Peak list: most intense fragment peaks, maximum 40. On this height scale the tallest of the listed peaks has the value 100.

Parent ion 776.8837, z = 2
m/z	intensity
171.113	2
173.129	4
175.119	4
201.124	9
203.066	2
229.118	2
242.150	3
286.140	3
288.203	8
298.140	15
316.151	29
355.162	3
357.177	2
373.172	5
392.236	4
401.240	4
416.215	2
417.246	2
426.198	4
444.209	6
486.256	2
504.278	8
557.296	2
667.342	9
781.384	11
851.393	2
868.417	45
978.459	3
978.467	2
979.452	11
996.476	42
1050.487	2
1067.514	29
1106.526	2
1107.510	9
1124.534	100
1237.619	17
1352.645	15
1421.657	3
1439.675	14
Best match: ISDLGAQSNYSELR
Confidence in the match: secure, 99%
Close rivals: -
PTMs: none
Molecular formula: C65H105N19O25
Precursor error: -0.0 ppm
Matched intensity: 95%
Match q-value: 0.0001
Observed mass: 1551.753 Da
Order not fixed by the main ion series: none
What each peak is:
171.113,internal LG
173.129,a2
175.119,y1
201.124,b2
203.066,internal SD
229.118,internal DL
242.150,internal LGA
286.140,internal DLG
288.203,y2
298.140,b3-H2O
316.151,b3
357.177,internal DLGA
373.172,internal SDLG
417.246,y3
426.198,y7-NH3²⁺
486.256,b5
504.278,y4
557.296,b6
667.342,y5
781.384,y6
851.393,y7-NH3
868.417,y7
978.467,y8-H2O
979.452,y8-NH3
996.476,y8
1050.487,y9-NH3
1067.514,y9
1106.526,y10-H2O
1107.510,y10-NH3
1124.534,y10
1237.619,y11
1352.645,y12
1421.657,y13-H2O
1439.675,y13

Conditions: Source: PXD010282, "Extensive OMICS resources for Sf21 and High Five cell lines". The study's record names Spodoptera frugiperda and Trichoplusia ni. Conditions of this sample: strain: High Five; material: cells; extract: tryptic peptides, high pH reversed-phase prefractionated; method: MaxQuant Andromeda peak list, HCD FTMS. The digestion used trypsin. Fragments with a clear isotope pattern were recalculated as singly charged ions.